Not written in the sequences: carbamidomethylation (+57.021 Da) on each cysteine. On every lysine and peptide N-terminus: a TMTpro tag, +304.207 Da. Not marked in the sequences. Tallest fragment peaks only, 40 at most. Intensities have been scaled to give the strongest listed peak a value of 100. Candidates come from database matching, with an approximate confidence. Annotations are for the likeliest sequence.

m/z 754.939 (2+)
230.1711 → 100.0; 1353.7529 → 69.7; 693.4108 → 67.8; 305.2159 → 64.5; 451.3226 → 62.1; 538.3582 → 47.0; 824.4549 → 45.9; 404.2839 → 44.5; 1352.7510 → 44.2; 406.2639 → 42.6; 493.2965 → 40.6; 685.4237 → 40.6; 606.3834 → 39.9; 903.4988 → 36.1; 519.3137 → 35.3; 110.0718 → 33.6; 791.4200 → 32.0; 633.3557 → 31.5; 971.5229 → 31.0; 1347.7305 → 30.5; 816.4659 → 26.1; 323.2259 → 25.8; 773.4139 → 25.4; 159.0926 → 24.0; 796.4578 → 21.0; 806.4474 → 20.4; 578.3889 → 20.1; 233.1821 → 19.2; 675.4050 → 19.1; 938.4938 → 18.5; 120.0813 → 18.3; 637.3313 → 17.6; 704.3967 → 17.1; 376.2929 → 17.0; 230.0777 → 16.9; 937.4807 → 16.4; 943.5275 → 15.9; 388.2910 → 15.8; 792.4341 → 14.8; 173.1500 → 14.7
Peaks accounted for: {"imm. F": 120.0813, "cleaved tag": 305.2159, "b(1)": 406.2639, "y(1)": 451.3226, "b(2)": 493.2965, "y(2)": 538.3582, "a(3)": 578.3889, "b(3)": 606.3834, "b(4)-H2O": 675.4050, "y(3)": 685.4237, "b(4)": 693.4108, "a(5)": 796.4578, "b(5)-H2O": 806.4474, "y(4)": 816.4659, "b(5)": 824.4549, "y(5)": 903.4988, "a(6)": 943.5275, "b(6)": 971.5229}
Leading candidate: TSLSMFSK
Confidence: 99%
Close rivals: none found
Molecular formula: C55[13C]14H115N11[15N]4O19S; Theoretical neutral mass: 1507.8565 Da; Cleavages seen: 7 of 7; Residues whose order the peaks leave open: none

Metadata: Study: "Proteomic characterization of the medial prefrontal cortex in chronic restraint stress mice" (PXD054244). The sample originates from Mus musculus. Medial prefrontal cortex lysed in SDS buffer with protease inhibitors, reduced with DTT, alkylated with iodoacetamide, acetone precipitated, digested, TMT labelled; LC-MS/MS on Orbitrap Fusion Lumos. Sample conditions: material: medial prefrontal cortex. Cleavage enzyme: trypsin. Instrument of acquisition: Orbitrap Fusion Lumos.